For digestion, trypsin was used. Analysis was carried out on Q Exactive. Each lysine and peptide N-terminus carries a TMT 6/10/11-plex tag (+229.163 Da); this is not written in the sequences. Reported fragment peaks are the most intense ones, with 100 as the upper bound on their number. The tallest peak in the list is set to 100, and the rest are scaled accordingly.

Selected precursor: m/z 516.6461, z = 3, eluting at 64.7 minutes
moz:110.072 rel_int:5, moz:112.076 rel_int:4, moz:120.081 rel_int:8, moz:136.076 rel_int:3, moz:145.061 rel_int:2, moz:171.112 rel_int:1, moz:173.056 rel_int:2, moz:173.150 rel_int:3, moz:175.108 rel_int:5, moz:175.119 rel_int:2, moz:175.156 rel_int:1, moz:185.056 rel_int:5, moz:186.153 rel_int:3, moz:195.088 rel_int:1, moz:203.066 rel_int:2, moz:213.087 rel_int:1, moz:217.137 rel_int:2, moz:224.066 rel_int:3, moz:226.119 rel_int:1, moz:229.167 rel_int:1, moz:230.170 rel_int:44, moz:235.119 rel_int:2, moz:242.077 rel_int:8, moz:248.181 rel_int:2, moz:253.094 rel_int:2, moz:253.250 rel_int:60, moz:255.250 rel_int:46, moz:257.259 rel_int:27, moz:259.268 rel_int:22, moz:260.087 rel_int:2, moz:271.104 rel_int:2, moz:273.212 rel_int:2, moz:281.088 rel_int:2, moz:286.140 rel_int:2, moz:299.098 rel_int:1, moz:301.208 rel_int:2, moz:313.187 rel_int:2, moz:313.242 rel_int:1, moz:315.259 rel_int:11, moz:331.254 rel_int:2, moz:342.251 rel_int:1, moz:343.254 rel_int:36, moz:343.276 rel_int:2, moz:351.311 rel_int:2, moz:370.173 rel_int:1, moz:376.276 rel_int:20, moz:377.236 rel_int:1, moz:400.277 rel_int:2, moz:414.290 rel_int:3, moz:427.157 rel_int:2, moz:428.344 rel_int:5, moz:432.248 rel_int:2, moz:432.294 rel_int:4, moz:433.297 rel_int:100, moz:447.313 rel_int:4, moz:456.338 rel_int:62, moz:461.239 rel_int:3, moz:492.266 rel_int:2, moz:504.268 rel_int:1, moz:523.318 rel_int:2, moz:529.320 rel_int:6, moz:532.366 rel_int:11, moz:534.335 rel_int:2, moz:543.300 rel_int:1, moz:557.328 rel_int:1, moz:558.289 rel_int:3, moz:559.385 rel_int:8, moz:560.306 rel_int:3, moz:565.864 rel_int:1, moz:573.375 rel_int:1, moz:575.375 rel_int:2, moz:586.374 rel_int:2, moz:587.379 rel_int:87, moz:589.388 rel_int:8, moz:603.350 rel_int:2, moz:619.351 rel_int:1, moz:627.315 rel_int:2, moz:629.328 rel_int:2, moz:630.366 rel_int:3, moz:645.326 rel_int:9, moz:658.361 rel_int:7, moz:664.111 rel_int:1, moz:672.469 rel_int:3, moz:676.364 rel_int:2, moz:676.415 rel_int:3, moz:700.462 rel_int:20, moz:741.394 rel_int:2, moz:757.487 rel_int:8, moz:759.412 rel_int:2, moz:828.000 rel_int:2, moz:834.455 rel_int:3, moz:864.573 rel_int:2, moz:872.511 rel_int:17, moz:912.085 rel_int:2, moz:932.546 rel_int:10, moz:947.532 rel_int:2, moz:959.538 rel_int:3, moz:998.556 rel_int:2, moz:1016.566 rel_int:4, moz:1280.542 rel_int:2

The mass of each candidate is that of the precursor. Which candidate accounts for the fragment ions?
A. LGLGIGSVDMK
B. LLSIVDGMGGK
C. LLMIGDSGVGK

C, LLMIGDSGVGK. Matching the b and y ions to the spectrum gives 4 for A, 5 for B and 13 for C.

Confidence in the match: 99%
Peak labels:
145.061 → internal-SG
171.112 → internal-IG
173.056 → internal-GD
185.056 → internal-DS-H2O
203.066 → internal-DS
230.170 → whole tag
242.077 → internal-GDS-H2O
260.087 → internal-GDS
286.140 → internal-IGD
315.259 → a1+
343.254 → b1+
376.276 → y1+
428.344 → a2+
433.297 → y2+
456.338 → b2+
532.366 → y3+
559.385 → a3+
587.379 → b3+
589.388 → y4+
672.469 → a4+
676.415 → y5+
700.462 → b4+
757.487 → b5+
872.511 → b6+
959.538 → b7+
998.556 → b8-H2O+
1016.566 → b8+